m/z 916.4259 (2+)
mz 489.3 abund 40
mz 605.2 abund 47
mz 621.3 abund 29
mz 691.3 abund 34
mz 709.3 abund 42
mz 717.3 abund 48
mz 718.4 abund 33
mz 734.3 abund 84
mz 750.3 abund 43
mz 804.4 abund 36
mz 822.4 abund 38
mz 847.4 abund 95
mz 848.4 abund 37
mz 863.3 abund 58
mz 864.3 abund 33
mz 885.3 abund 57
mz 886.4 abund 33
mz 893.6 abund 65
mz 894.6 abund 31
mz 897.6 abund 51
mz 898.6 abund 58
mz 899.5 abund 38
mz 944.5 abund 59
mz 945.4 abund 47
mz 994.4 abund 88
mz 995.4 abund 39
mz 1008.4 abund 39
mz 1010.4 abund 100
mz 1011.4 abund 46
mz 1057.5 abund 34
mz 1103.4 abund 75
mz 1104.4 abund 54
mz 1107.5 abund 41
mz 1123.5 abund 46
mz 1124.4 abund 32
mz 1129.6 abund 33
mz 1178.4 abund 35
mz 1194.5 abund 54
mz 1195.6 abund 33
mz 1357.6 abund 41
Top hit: TSASQYALFLEDEW(ox)R, toss-up, 45% or TSASQYALFIEDEW(ox)R, long shot, 10%
I/L variants: identical fragment masses.
Annotated peaks, assuming the first:
m/z 621.3: y4 or b6-NH3
m/z 709.3: b7
m/z 750.3: y5
m/z 804.4: b8-H2O
m/z 822.4: b8
m/z 863.3: y6
m/z 864.3: y6 M+1
m/z 1010.4: y7
m/z 1011.4: y7 M+1
m/z 1123.5: y8
m/z 1124.4: y8 M+1
m/z 1194.5: y9
m/z 1195.6: y9 M+1
m/z 1357.6: y10

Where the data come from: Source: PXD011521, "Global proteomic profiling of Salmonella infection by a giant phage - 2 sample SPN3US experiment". Enzyme used for proteolysis: trypsin. Instrument: LTQ Orbitrap Velos. Fragments were measured at unit resolution, so match them within 0.5 m/z.